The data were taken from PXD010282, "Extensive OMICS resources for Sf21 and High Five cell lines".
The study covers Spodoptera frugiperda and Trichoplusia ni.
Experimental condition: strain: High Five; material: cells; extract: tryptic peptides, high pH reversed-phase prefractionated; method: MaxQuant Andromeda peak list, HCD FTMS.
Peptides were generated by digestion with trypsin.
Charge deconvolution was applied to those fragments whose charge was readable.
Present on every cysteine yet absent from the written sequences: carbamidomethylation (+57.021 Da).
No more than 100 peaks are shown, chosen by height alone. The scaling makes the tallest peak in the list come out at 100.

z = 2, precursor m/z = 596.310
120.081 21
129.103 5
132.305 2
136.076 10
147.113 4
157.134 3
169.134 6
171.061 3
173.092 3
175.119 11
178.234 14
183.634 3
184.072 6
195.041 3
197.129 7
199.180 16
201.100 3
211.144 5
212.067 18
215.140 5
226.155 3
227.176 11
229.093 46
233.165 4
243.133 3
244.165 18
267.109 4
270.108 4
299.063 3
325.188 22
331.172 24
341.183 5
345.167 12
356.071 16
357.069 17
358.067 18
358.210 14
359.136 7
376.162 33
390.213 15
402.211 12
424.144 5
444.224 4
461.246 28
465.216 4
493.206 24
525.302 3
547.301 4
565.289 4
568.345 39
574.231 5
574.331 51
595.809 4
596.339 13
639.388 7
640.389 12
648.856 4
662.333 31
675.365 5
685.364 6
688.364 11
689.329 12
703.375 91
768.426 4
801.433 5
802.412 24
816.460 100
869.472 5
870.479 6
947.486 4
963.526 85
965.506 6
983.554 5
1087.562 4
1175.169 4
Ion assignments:
mz,ion
175.119,y1
390.213,y3
461.246,y4
574.331,y5
703.375,y6
816.460,y7
963.526,y8
229.093,b2
376.162,b3
802.412,b7
444.224,y4-NH3
685.364,y6-H2O
212.067,b2-NH3
359.136,b3-NH3
201.100,a2
215.140,int. LE-CO
243.133,int. LE
120.081,immonium F
Call: NNFLELASQR (secure, 99%)
Modifications: none
Elemental formula: C51H82N16O17
Matched intensity: 52%
Bond coverage: 7 of 9
Protein: Serine/threonine-protein phosphatase 6 regulatory subunit 3-A-like (LOC113500187, A0A7E5W7U5)
Position in protein: 681-690
Species: Trichoplusia ni
Observed mass: 1190.605 Da
Residues whose order the peaks leave open: S8-Q9